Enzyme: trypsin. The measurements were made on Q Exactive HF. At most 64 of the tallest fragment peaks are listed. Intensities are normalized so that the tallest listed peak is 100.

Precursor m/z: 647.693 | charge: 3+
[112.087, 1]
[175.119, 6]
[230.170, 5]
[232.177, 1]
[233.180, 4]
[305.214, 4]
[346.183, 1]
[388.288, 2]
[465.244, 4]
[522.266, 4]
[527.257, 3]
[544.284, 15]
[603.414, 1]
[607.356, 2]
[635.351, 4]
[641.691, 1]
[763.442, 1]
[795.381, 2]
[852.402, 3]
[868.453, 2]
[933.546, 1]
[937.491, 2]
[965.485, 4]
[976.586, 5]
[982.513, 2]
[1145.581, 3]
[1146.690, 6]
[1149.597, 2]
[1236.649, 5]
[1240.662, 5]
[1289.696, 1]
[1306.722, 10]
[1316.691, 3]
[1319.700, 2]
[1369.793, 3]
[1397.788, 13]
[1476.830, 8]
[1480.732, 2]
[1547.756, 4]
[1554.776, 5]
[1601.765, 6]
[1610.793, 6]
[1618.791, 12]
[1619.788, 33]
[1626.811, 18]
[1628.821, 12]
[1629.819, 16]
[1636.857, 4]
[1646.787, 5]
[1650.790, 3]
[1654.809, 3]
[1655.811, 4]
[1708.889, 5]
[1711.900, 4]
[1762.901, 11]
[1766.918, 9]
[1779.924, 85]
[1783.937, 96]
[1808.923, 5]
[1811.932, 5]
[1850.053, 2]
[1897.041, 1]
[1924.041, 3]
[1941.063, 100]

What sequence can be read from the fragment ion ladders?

The precursor ion (m/z 647.693, charge 3+) has a neutral mass of 1940.057 Da.

y ladder (C-terminus first), start = water + proton (19.018):
y1 175.119: +156.101 = R
y3 346.183: +171.064 = tentatively G + N, order unknown
y5 544.284: +198.101 = tentatively P + T, order unknown
y6 976.586: +432.302 = K(+304.21)
y8 1146.690: +170.104 = tentatively A + V, or G + L/I, order unknown
y9 1306.722: +160.032 = C(+57.02)
y11 1476.830: +170.108 = tentatively A + V, or G + L/I, order unknown
The gap from the last y ion to the whole peptide (MH+) is 464.23, which corresponds to C(+57.02) with the terminal +304.21

We read the b series from the N-terminus, starting from a proton (1.007):
b1 465.244: +464.237 = C(+57.02) with the terminal +304.21
b2 522.266: +57.022 = G
b3 635.351: +113.085 = L/I
b4 795.381: +160.030 = C(+57.02)
b5 852.402: +57.021 = G
b6 965.485: +113.083 = L/I
b7 1397.788: +432.303 = K(+304.21)

Result: [TMTpro]-C[Carbamidomethyl]GLC[Carbamidomethyl]GLK[TMTpro][198.101][171.064]R, incomplete where a mass is shown. I and L are not distinguished.

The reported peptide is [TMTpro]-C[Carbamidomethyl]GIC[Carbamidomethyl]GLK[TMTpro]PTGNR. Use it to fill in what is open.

PT accounts for the 198.101 gap (calc. 198.100).
GN accounts for the 171.064 gap (calc. 171.064).
The peptide's calculated mass is 1940.058 Da.

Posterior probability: 99%
Annotation: p at 1941.063, y5 at 544.284, b7 at 1397.788, y9 at 1306.722, y11 at 1476.830, y8 at 1146.690, y1 at 175.119, y6 at 976.586, intact tag at 305.214, b2 at 522.266, b3 at 635.351, b1 at 465.244, b6 at 965.485, y5-NH3 at 527.257, b5 at 852.402, a7 at 1369.793, b4 at 795.381, a3 at 607.356, a6 at 937.491, y3 at 346.183, y9-NH3 at 1289.696, p-H2O+++ at 641.691, Imm-R-NH3 at 112.087